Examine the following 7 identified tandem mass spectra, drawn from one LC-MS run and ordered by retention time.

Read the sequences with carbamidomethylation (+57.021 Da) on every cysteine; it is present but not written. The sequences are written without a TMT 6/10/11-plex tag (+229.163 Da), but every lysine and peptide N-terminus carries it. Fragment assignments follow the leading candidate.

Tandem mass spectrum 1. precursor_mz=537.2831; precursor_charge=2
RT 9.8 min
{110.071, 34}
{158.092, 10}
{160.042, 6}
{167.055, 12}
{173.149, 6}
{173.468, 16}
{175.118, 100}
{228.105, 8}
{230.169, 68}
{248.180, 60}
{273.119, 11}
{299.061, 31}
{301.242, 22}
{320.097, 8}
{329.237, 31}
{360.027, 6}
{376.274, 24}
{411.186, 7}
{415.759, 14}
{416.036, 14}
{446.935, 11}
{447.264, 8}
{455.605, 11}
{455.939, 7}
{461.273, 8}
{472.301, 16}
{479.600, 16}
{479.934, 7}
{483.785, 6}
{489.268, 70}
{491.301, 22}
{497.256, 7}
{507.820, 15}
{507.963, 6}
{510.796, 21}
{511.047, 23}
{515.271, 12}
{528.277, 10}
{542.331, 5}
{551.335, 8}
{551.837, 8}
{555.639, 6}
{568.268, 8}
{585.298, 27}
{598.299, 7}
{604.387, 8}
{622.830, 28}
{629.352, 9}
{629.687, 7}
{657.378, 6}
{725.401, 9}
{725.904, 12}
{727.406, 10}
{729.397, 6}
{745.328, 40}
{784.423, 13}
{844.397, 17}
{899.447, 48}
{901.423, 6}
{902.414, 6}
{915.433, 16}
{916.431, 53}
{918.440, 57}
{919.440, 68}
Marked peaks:
m/z 175.118: y1 +R
m/z 585.298: y5
m/z 745.328: y6 +C
m/z 329.237: b1 +V
m/z 489.268: b2 +C
m/z 784.423: b5 +PPT
m/z 899.447: b6 +D
m/z 158.092: y1-17
m/z 273.119: y2-17
m/z 568.268: y5-17
m/z 301.242: a1
m/z 461.273: a2
m/z 528.277: precursor-18(2+)
m/z 411.186: int. PPTD
m/z 230.169: cleaved tag
ID: VCPPTDR
Confidence: good
Alternative assignments: none
Share of listed intensity explained: 38%; Bond coverage: 4 of 6; Organism: Chaetomium thermophilum

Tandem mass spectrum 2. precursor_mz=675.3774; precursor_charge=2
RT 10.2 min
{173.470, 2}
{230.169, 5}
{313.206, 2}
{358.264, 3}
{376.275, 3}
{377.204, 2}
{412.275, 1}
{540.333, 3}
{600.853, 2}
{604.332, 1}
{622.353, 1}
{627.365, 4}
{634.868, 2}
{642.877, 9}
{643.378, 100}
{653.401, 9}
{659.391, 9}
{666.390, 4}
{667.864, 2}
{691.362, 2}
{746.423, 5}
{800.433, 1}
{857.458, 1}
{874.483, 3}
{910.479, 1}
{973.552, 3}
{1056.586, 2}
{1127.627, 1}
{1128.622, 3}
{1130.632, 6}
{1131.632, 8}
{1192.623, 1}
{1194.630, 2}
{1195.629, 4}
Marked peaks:
m/z 376.275: y1 +K
m/z 659.391: y4 +PGE
m/z 746.423: y5 +S
m/z 874.483: y6 +Q
m/z 973.552: y7 +V
m/z 377.204: b1 +M[+15.9949]
m/z 604.332: b3 +VQ
m/z 691.362: b4 +S
m/z 358.264: y1-18
m/z 857.458: y6-17
m/z 412.275: b2-64
m/z 540.333: b3-64
m/z 627.365: b4-64
m/z 910.479: b7-64
m/z 643.378: precursor-64(2+)
m/z 230.169: cleaved tag
ID: M[+15.9949]VQSPGEK
Confidence: good
Alternative assignments: none
Share of listed intensity explained: 71%; Bond coverage: 5 of 7; Organism: Chaetomium thermophilum

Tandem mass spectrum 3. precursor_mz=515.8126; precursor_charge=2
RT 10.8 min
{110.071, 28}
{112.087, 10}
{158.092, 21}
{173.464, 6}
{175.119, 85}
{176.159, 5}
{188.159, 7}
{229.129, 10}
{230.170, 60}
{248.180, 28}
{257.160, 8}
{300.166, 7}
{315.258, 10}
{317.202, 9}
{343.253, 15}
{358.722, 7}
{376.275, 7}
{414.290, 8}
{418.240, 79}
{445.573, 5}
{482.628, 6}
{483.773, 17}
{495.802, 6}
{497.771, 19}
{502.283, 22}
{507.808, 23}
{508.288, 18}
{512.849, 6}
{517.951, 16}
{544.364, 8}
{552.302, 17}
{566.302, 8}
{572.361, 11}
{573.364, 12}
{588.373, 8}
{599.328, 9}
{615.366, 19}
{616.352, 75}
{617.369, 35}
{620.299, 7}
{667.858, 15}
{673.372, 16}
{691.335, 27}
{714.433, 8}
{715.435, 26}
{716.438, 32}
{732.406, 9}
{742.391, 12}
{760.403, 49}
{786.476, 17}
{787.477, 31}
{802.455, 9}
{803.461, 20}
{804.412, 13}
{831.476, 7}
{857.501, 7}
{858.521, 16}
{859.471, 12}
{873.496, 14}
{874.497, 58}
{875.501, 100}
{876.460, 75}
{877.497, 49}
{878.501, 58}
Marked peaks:
m/z 175.119: y1 +R
m/z 317.202: b1 +S
m/z 502.283: b3 +AN
m/z 615.366: b4 +I
m/z 714.433: b5 +V
m/z 158.092: y1-17
m/z 229.129: y2-17
m/z 300.166: y3-17
m/z 112.087: immonium R-17
m/z 230.170: cleaved tag
ID: SANIVAAR
Confidence: good
Alternative assignments: none
Share of listed intensity explained: 17%; Bond coverage: 5 of 7; Organism: Chaetomium thermophilum

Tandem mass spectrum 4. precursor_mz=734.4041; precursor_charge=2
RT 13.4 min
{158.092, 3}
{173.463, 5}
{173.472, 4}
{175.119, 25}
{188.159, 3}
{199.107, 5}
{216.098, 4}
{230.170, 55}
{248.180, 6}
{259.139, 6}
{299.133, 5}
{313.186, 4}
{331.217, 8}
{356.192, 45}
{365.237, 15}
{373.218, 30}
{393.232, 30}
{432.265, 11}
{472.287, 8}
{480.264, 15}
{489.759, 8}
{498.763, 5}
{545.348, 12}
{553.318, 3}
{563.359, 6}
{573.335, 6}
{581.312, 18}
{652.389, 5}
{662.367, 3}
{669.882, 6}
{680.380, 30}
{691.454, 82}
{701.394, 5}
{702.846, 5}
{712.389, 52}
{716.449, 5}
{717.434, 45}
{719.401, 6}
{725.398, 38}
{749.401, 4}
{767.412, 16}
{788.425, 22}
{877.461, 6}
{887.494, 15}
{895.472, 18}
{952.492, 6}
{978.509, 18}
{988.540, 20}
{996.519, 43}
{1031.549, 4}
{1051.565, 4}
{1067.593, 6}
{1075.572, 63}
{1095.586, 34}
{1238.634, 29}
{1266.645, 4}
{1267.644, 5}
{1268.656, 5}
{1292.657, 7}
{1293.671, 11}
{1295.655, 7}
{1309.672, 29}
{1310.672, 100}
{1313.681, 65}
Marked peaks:
m/z 175.119: y1 +R
m/z 373.218: y3 +PT
m/z 472.287: y4 +V
m/z 573.335: y5 +T
m/z 701.394: y6 +Q
m/z 788.425: y7 +S
m/z 887.494: y8 +V
m/z 988.540: y9 +T
m/z 1075.572: y10 +S
m/z 393.232: b1 +Y
m/z 480.264: b2 +S
m/z 581.312: b3 +T
m/z 680.380: b4 +V
m/z 767.412: b5 +S
m/z 895.472: b6 +Q
m/z 996.519: b7 +T
m/z 1095.586: b8 +V
m/z 158.092: y1-17
m/z 259.139: y2-17
m/z 356.192: y3-17
m/z 662.367: b4-18
m/z 749.401: b5-18
m/z 877.461: b6-18
m/z 978.509: b7-18
m/z 365.237: a1
m/z 553.318: a3
m/z 652.389: a4
m/z 1067.593: a8
m/z 725.398: precursor-18(2+)
m/z 199.107: int. PT
m/z 216.098: int. SQ
m/z 230.170: cleaved tag
ID: YSTVSQTVPTR
Confidence: firm
Alternative assignments: none
Share of listed intensity explained: 53%; Bond coverage: 9 of 10; Organism: Chaetomium thermophilum

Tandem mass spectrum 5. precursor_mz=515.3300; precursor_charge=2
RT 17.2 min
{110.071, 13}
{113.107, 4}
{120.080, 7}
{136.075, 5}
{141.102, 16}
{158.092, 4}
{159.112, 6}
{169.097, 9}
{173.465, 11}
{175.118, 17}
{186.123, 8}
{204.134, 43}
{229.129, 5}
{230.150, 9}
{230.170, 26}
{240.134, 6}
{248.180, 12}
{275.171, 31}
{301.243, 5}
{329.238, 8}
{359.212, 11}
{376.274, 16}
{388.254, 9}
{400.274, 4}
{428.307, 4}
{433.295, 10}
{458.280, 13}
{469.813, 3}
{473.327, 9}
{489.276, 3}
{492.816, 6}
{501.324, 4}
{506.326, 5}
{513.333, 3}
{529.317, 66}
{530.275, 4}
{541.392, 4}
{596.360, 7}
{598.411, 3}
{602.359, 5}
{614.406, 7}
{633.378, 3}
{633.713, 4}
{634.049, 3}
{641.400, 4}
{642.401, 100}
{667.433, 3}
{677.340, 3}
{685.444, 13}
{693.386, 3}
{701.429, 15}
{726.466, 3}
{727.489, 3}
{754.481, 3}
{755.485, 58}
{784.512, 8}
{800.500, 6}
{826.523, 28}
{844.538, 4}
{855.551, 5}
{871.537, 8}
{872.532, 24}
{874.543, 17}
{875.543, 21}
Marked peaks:
m/z 175.118: y1 +R
m/z 489.276: y5
m/z 602.359: y6 +L
m/z 701.429: y7 +V
m/z 329.238: b1 +V
m/z 428.307: b2 +V
m/z 541.392: b3 +L
m/z 598.411: b4 +G
m/z 685.444: b5 +S
m/z 784.512: b6 +V
m/z 855.551: b7 +A
m/z 158.092: y1-17
m/z 229.129: y2-17
m/z 667.433: b5-18
m/z 301.243: a1
m/z 506.326: precursor-18(2+)
m/z 230.170: cleaved tag
ID: VVLGSVAR
Confidence: good
Alternative assignments: none
Share of listed intensity explained: 17%; Bond coverage: 7 of 7; Organism: Chaetomium thermophilum

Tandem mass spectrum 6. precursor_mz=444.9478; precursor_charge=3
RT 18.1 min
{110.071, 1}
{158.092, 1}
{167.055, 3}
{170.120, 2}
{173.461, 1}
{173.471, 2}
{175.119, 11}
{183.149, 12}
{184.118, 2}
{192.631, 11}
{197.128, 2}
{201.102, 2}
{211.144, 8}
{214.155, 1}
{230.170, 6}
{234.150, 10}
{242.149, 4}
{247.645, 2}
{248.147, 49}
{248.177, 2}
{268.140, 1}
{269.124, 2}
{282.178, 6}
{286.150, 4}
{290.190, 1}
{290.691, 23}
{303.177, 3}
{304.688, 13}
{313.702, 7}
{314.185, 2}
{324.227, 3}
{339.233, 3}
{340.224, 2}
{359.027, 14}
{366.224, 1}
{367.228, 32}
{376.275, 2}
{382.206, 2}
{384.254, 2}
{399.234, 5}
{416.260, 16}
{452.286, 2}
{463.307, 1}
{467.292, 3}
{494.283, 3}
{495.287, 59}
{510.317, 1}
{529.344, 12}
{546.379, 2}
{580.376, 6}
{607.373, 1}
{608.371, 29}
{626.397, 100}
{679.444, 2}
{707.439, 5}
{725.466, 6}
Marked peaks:
m/z 175.119: y1 +R
m/z 303.177: y2 +Q
m/z 416.260: y3 +L
m/z 529.344: y4 +I
m/z 626.397: y5 +P
m/z 313.702: y5(2+)
m/z 725.466: y6 +V
m/z 367.228: b1 +H
m/z 184.118: b1(2+)
m/z 495.287: b2 +Q
m/z 248.147: b2(2+)
m/z 608.371: b3 +L
m/z 304.688: b3(2+)
m/z 707.439: b4 +V
m/z 158.092: y1-17
m/z 286.150: y2-17
m/z 399.234: y3-17
m/z 339.233: a1
m/z 467.292: a2
m/z 580.376: a3
m/z 679.444: a4
m/z 183.149: int. PI-28
m/z 197.128: int. VP
m/z 211.144: int. PI
m/z 214.155: int. QL-28
m/z 242.149: int. QL
m/z 324.227: int. PIL
m/z 452.286: int. PILQ
m/z 110.071: immonium H
m/z 230.170: cleaved tag
ID: HQLVPILQR
Confidence: firm
Alternative assignments: none
Share of listed intensity explained: 80%; Bond coverage: 8 of 8; Organism: Chaetomium thermophilum

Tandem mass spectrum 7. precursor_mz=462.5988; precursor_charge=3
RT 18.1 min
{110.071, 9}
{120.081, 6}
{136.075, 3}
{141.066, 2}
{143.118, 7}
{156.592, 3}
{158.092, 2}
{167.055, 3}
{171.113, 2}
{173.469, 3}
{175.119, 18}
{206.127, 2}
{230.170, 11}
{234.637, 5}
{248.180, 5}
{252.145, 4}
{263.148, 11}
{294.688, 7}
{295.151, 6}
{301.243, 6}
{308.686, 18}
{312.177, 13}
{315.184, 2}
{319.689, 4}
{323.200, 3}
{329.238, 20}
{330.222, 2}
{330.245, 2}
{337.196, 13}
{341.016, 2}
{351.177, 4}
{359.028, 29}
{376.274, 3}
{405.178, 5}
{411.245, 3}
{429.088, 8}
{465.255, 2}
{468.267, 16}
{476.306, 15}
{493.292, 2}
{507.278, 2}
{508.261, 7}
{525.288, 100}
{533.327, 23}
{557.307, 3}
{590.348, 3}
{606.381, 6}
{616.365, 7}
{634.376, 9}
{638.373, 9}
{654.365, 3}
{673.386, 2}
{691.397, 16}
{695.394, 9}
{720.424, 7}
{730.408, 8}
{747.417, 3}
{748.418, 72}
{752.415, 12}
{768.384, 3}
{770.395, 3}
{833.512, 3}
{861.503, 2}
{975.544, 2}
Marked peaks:
m/z 175.119: y1 +R
m/z 312.177: y2 +H
m/z 156.592: y2(2+)
m/z 411.245: y3 +V
m/z 206.127: y3(2+)
m/z 468.267: y4 +G
m/z 234.637: y4(2+)
m/z 525.288: y5 +G
m/z 263.148: y5(2+)
m/z 638.373: y6 +L
m/z 319.689: y6(2+)
m/z 695.394: y7 +G
m/z 752.415: y8 +G
m/z 329.238: b1 +V
m/z 476.306: b2 +F
m/z 533.327: b3 +G
m/z 634.376: b4 +T
m/z 691.397: b5 +G
m/z 748.418: b6 +G
m/z 861.503: b7 +L
m/z 975.544: b9 +GG
m/z 158.092: y1-17
m/z 295.151: y2-17
m/z 508.261: y5-17
m/z 616.365: b4-18
m/z 673.386: b5-18
m/z 730.408: b6-18
m/z 301.243: a1
m/z 606.381: a4
m/z 720.424: a6
m/z 833.512: a7
m/z 143.118: int. GL-28
m/z 171.113: int. GL
m/z 351.177: int. GGVH
m/z 110.071: immonium H
m/z 120.081: immonium F
m/z 230.170: cleaved tag
ID: VFGTGGLGGVHR
Confidence: firm
Alternative assignments: none
Share of listed intensity explained: 77%; Bond coverage: 11 of 11; Organism: Chaetomium thermophilum

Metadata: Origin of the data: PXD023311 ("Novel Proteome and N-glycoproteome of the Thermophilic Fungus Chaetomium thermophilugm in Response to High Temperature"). Sample species: Thermochaetoides thermophila. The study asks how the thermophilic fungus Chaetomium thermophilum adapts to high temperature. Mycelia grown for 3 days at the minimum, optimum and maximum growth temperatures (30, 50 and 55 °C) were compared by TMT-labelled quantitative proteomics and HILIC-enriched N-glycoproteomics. Sample conditions: strain: CGMCC 3.17990; material: mycelium; medium: CCM medium; time: 3 days growth; temperature: 30, 50 and 55 °C mixed in one TMT set; fraction: 16. Digestion was done with trypsin. Spectra were acquired by HCD fragmentation; the instrument was Q Exactive Plus.